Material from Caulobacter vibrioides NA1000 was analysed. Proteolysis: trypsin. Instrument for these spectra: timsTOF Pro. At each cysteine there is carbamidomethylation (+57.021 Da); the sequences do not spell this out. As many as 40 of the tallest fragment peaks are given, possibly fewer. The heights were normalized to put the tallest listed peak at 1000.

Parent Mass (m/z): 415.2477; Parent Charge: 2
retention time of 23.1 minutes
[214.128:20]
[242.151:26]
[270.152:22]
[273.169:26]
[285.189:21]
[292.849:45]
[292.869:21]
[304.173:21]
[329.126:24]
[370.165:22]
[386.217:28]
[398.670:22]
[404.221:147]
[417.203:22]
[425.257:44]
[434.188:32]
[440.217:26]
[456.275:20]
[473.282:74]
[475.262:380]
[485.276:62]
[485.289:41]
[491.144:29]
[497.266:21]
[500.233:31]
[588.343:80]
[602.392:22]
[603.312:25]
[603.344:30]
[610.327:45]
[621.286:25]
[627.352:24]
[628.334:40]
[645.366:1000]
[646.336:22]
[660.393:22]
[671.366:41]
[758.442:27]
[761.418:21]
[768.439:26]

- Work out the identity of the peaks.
  404.221 y4, 475.262 y5, 588.343 y6, 645.366 y7, 758.442 y8, 242.151 b3, 386.217 y4-H2O, 627.352 y7-H2O, 628.334 y7-NH3

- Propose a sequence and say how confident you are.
  1. ALGLATGAR: 99%

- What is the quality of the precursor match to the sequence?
  The calculated m/z is 415.2482, so the error is -1.1 ppm.

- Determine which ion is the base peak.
  m/z 645.366 is due to y7, that is, the last 7 residues (GLATGAR), charge 1+.

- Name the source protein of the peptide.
  DNA repair protein RecN (CCNA_02062, A0A0H3C835), residues 41 to 49.